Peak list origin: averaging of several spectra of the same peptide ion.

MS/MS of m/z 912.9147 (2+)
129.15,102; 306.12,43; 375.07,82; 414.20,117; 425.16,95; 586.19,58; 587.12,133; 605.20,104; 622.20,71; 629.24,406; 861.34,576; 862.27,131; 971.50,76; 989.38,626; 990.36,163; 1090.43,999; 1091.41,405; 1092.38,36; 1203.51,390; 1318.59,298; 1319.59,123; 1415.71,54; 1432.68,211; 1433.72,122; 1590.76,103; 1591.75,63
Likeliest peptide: SFGTNDLTQMTFGYSR - 99%
Mods: none; Elemental formula: C79H117N21O27S; Intensity explained: 91%; Backbone bonds with an ion: 9 of 15
Interpreted peaks:
129.15,102 unassigned; 306.12,43 unassigned; 375.07,82 b4-H2O; 414.20,117 unassigned; 425.16,95 y3; 586.19,58 unassigned; 587.12,133 unassigned; 605.20,104 b6-NH3; 622.20,71 b6; 629.24,406 y5; 861.34,576 y7; 862.27,131 y7 isotope; 971.50,76 y8-H2O; 989.38,626 y8; 990.36,163 y8 isotope; 1090.43,999 y9; 1091.41,405 y9 isotope; 1092.38,36 unassigned; 1203.51,390 y10; 1318.59,298 y11; 1319.59,123 y11 isotope; 1415.71,54 y12-NH3; 1432.68,211 y12; 1433.72,122 y12 isotope; 1590.76,103 y14; 1591.75,63 y14 isotope

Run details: Sample species: Zea mays. The fragmentation method was HCD. Expect fragment mass errors of up to 0.5 m/z.